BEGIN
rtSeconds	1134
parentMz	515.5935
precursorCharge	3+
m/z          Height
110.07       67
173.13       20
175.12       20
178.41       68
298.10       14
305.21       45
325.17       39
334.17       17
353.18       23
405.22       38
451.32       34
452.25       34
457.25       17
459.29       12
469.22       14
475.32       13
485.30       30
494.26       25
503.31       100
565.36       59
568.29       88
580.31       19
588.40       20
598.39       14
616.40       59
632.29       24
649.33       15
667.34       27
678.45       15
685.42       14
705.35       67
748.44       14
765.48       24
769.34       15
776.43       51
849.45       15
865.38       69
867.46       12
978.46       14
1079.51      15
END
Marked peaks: 175.12 [y1 +R], 469.22 [y3 +FM[Oxidation]], 632.29 [y4 +Y], 769.34 [y5 +H], 503.31 [b2 +[TMTpro]-PT], 616.40 [b3 +I], 776.43 [b4 +C[Carbamidomethyl]], 457.25 [b5^2+ +H], 405.22 [y3-64], 568.29 [y4-64], 705.35 [y5-64], 865.38 [y6-64], 978.46 [y7-64], 1079.51 [y8-64], 485.30 [b2-18], 598.39 [b3-18], 475.32 [a2], 588.40 [a3], 748.44 [a4], 494.26 [precursor-64^3+], 110.07 [imm(H)], 305.21 [tag ion]
Proposed sequence: [TMTpro]-PTIC[Carbamidomethyl]HYFM[Oxidation]R, secure, 99%
Formula: C63[13C]7H106N16[15N]2O17S2
Precursor error: -0.9 ppm
Bonds covered: 6 of 8
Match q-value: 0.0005
Source protein: NAD-dependent protein deacetylase sirtuin-2 (SIRT2, Q8IXJ6)
Taxon: Homo sapiens
Order not shown by the fragments: P1-T2, F7-M8

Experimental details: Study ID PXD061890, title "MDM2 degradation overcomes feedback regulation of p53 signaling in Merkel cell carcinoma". The sample material stems from Homo sapiens. The sample was digested using trypsin. Setup: Orbitrap Fusion Lumos, HCD.